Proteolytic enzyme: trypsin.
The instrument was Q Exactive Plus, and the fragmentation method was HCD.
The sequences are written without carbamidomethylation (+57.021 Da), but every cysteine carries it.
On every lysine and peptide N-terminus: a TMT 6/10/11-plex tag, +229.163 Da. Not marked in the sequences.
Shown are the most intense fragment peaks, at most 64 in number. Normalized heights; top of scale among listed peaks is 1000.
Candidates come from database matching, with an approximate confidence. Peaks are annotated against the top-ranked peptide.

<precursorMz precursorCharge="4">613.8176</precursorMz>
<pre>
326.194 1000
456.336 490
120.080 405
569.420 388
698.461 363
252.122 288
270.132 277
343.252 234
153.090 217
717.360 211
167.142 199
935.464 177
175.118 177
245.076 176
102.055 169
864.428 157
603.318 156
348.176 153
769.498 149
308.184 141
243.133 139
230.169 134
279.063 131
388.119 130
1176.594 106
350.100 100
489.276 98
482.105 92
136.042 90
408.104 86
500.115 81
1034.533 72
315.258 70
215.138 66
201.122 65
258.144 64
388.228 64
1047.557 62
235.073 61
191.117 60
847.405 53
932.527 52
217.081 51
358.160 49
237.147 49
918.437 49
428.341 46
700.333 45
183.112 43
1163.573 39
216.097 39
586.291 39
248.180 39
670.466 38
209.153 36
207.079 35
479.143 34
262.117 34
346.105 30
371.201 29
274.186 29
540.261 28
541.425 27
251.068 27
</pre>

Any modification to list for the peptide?
Yes - dioxidation on M6.

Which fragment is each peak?
175.118: y1 +R, 274.186: y2 +V, 388.228: y3 +N, 489.276: y4 +T, 603.318: y5 +N, 717.360: y6 +N, 864.428: y7 +F, 935.464: y8 +A, 1034.533: y9 +V, 1163.573: y10 +E, 343.252: b1 +L, 456.336: b2 +L, 569.420: b3 +L, 698.461: b4 +E, 769.498: b5 +A, 932.527: b6 +M(+31.99), 1047.557: b7 +D, 1176.594: b8 +E, 371.201: y3-17, 586.291: y5-17, 700.333: y6-17, 847.405: y7-17, 918.437: y8-17, 315.258: a1, 428.341: a2, 541.425: a3, 670.466: a4, 207.079: internal-AM(+31.99)-28, 215.138: internal-LE-28, 216.097: internal-NT, 217.081: internal-DE-28, 235.073: internal-AM(+31.99), 243.133: internal-LE, 245.076: internal-DE, 251.068: internal-M(+31.99)D-28, 262.117: internal-FN, 279.063: internal-M(+31.99)D, 350.100: internal-AM(+31.99)D, 358.160: internal-DEL, 408.104: internal-M(+31.99)DE, 479.143: internal-EAM(+31.99)D, 102.055: imm E, 120.080: imm F, 230.169: cleaved tag

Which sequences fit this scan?
LLLEAM(+31.99)DELEVAFNNTNVR
How sure: 0.90

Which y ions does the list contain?
y1, y2, y3, y4, y5, y6, y7, y8, y9 and y10.

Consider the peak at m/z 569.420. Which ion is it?
It is b3 at m/z 569.420: the first 3 residues (LLL), charge 1+.